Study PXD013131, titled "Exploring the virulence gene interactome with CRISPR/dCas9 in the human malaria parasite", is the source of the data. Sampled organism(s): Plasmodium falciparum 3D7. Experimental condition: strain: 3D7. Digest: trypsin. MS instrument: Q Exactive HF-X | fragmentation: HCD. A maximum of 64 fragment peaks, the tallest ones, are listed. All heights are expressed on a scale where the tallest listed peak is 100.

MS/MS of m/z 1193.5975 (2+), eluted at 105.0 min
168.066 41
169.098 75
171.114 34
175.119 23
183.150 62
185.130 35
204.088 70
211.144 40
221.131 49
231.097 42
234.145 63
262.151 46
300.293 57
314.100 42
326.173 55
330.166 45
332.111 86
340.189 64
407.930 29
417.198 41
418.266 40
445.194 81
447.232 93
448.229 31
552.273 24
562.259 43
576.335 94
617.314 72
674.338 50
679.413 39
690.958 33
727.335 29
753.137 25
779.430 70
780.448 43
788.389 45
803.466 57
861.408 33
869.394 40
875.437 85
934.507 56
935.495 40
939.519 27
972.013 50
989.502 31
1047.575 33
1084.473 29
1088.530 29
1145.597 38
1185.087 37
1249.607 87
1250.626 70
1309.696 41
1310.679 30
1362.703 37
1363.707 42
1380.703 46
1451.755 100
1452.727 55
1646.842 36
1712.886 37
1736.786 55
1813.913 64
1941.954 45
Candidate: (ac)-SSDIKTNFAADFLMGGISAAISK
Confidence: very high
Error: -3.4 ppm | Intensity explained: 37% | Cleavages seen: 14 of 22 | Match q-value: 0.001 | Species: Plasmodium falciparum | Precursor neutral mass: 2385.180 Da | Order not fixed by the main ion series: S1-D3, D11-F12, G15-I17, S18-A19, A20-I21, S22-K23
Marked peaks: y_2 at 234.145; y_4 at 418.266; y_6 at 576.335; y_9 at 803.466; y_10 at 934.507; y_11 at 1047.575; y_13 at 1309.696; y_14 at 1380.703; y_15 at 1451.755; y_17 at 1712.886; y_18 at 1813.913; b_3 at 332.111; b_4 at 445.194; b_6 at 674.338; b_7 at 788.389; b_13 at 1452.727; y_14-H2O at 1362.703; y_14-NH3 at 1363.707; b_3-H2O at 314.100; a_4 at 417.198; precursor-NH3^2 at 1185.087